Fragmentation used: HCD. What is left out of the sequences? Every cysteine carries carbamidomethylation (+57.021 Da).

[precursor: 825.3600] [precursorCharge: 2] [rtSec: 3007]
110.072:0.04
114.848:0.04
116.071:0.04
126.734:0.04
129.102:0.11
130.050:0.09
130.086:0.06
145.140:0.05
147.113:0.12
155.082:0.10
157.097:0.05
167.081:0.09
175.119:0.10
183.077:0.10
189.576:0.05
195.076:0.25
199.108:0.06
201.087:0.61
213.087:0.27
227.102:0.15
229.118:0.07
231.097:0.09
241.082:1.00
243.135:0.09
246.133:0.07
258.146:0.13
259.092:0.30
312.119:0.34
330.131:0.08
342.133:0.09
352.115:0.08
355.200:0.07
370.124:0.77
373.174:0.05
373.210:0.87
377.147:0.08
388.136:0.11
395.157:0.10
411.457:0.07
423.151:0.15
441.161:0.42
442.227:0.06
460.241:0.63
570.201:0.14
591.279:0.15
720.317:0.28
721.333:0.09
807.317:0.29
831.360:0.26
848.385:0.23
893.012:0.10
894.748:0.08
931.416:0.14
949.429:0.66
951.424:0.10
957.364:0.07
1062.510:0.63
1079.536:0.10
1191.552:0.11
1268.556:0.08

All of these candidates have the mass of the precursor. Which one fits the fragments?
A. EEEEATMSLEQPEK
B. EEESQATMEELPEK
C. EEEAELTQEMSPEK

EEEAELTQEMSPEK, choice C. The matched b and y ions number 5 for A, 4 for B and 11 for C.

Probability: 0.99
Fragment assignments:
y1 +K 147.113
y3 +PE 373.210
y4 +S 460.241
y5 +M 591.279
y6 +E 720.317
y7 +Q 848.385
y8 +T 949.429
y9 +L 1062.510
y10 +E 1191.552
b2 +EE 259.092
b3 +E 388.136
y1-H2O 129.102
y1-NH3 130.086
y2-H2O 258.146
y3-H2O 355.200
y4-H2O 442.227
y7-NH3 831.360
y8-H2O 931.416
b2-H2O 241.082
b3-H2O 370.124
b4-H2O 441.161
b5-H2O 570.201
a2 231.097
internal EA-H2O 183.077
internal PE-CO 199.108
internal EA 201.087
internal PE 227.102
internal EL 243.135
internal EEA-H2O 312.119
internal EEA 330.131